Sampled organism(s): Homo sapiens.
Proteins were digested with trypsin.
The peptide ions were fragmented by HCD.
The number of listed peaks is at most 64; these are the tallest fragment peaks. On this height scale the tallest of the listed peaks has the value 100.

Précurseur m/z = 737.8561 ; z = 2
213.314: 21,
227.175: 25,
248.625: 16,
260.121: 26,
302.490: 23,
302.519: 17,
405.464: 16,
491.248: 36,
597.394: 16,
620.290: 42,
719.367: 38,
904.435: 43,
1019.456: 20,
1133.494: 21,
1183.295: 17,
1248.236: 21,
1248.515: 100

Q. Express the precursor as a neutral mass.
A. 1473.698 Da, found by subtracting 1.00728 from the m/z and multiplying the difference by 2.

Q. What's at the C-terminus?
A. The residue is lysine (K).

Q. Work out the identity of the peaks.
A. b2 (227.175); y4 (491.248); y5 (620.290); y8 (904.435); y9 (1019.456); y10 (1133.494); y11 (1248.515)

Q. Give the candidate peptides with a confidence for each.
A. LIDNDGNIENTEK (99%)

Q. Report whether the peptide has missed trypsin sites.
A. Missed cleavages: none.

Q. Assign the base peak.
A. The ion y11 gives the peak at m/z 1248.515; it corresponds to the last 11 residues (DNDGNIENTEK), charge 1+.